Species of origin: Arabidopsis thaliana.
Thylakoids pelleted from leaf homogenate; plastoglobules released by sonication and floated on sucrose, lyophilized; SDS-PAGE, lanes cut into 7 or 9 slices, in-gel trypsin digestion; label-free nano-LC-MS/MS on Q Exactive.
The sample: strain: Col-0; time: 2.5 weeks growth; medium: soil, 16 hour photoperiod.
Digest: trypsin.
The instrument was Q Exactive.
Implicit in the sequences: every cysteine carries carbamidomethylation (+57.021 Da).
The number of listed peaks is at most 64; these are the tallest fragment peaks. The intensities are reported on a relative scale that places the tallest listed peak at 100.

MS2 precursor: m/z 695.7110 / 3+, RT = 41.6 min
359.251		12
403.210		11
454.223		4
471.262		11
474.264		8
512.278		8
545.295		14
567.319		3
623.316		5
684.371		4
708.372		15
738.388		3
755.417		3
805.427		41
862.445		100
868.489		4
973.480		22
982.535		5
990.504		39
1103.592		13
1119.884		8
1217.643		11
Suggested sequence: ALTNAIGNLNLQGPYADALR
Chance of being right: 0.99
Molecular formula: C91H149N27O29
Mass error: +4.7 ppm
Explained intensity: 89%
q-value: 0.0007
Precursor neutral mass: 2084.111 Da
Order not fixed by the main ion series: A1-A5, I6-N8, D17-R20
Explained peaks:
474.264,y_4
545.295,y_5
708.372,y_6
805.427,y_7
403.210,y_7(2+)
862.445,y_8
990.504,y_9
1103.592,y_10
1217.643,y_11
471.262,b_5
755.417,b_8
868.489,b_9
982.535,b_10
973.480,y_9-17
454.223,b_5-17
567.319,b_6-17
738.388,b_8-17